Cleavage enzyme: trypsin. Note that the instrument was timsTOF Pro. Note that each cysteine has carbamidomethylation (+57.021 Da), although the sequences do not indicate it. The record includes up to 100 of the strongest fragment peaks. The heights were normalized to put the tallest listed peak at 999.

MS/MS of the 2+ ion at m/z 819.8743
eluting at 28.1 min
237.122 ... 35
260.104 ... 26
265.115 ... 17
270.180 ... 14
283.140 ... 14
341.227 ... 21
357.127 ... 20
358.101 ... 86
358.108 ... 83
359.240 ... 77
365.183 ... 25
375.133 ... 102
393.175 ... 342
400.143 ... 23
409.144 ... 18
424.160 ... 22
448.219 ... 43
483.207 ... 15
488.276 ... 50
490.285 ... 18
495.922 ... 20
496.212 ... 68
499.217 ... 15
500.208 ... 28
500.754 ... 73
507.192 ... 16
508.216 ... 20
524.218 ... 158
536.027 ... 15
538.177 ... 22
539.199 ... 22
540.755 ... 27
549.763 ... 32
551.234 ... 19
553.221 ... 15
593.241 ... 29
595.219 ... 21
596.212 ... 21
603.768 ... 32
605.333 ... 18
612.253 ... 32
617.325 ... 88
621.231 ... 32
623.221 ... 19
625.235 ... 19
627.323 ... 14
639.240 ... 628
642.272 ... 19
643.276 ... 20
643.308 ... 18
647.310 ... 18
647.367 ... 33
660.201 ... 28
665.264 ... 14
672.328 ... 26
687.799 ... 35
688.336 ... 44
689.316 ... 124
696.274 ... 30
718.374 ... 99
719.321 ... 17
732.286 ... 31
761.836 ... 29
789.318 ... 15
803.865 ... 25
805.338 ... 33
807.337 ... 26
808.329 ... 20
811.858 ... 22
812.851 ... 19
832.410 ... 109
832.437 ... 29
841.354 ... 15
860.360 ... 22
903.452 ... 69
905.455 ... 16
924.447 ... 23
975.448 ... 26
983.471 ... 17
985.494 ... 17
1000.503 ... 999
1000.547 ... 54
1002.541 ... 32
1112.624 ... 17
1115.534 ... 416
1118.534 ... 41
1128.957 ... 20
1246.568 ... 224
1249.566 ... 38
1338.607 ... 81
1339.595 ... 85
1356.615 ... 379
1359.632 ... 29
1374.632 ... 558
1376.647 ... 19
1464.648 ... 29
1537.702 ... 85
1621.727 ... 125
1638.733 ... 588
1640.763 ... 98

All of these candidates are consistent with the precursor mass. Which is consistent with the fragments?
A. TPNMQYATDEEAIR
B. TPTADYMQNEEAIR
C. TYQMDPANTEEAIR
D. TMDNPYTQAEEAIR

The answer is C, TYQMDPANTEEAIR. How many b and y ions match? 5 for A, 6 for B, 18 for C and 5 for D.

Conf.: 99%
Marked peaks: a2 = 237.12, int. QM = 260.10, b2 = 265.12, int. PAN = 283.14, y3-H2O = 341.23, y3 = 359.24, a3 = 365.18, int. QMD = 375.13, b3 = 393.18, y4 = 488.28, y9++ = 500.75, b4-NH3 = 507.19, b4 = 524.22, y10-NH3++ = 549.76, y5 = 617.33, b5-H2O = 621.23, b5 = 639.24, int. PANTEE = 642.27, y6 = 718.37, b7-H2O = 789.32, b7 = 807.34, y7 = 832.41, y8 = 903.45, y9-NH3 = 983.47, y9 = 1000.50, y10 = 1115.53, y11 = 1246.57, y12-H2O = 1356.62, y12 = 1374.63, b13 = 1464.65, y13 = 1537.70, precursor = 1638.73